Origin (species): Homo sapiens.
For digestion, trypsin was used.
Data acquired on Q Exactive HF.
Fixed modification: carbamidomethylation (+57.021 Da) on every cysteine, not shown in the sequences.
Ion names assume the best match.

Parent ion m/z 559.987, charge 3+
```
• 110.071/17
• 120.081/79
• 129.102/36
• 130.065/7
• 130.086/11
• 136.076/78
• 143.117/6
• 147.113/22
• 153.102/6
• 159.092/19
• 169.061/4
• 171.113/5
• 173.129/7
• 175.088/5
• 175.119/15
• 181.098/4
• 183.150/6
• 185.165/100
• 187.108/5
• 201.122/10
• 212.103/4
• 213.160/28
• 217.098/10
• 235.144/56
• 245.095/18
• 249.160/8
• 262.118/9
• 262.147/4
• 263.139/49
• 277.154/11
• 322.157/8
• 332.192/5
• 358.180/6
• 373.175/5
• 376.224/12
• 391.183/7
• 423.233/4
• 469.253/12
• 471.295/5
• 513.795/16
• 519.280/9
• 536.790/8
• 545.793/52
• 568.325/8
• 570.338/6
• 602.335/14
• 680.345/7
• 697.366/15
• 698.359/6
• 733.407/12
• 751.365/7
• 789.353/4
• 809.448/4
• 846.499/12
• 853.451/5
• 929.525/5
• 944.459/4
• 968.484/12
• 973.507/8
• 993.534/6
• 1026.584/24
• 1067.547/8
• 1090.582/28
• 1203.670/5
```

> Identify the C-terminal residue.
Lysine, i.e. K.

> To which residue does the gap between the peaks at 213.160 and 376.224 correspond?
The spacing of 163.064 matches tyrosine (Y), whose residue mass is 163.063.

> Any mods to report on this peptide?
Yes, the peptide is modified: oxidation on M7.

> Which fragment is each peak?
[(185.17, "a2"), (136.08, "immonium Y"), (235.14, "int YV-CO"), (545.79, "y9++"), (263.14, "int YV"), (129.10, "y1-H2O"), (213.16, "b2"), (1090.58, "y9"), (1026.58, "y9-CH4SO"), (147.11, "y1"), (245.10, "int PM(ox)"), (513.80, "y9-CH4SO++"), (602.34, "y10++"), (733.41, "y6"), (846.50, "y7"), (376.22, "b3"), (277.15, "int IY"), (130.09, "y1-NH3"), (519.28, "y4"), (249.16, "int IY-CO"), (536.79, "y9-H2O++"), (391.18, "y3"), (570.34, "y10-CH4SO++"), (358.18, "int LPM(ox)"), (993.53, "y8"), (1203.67, "y10"), (373.18, "y3-H2O")]

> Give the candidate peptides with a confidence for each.
VIYVLPM(ox)LTIKEDK
Match confidence: very high
Also possible: none close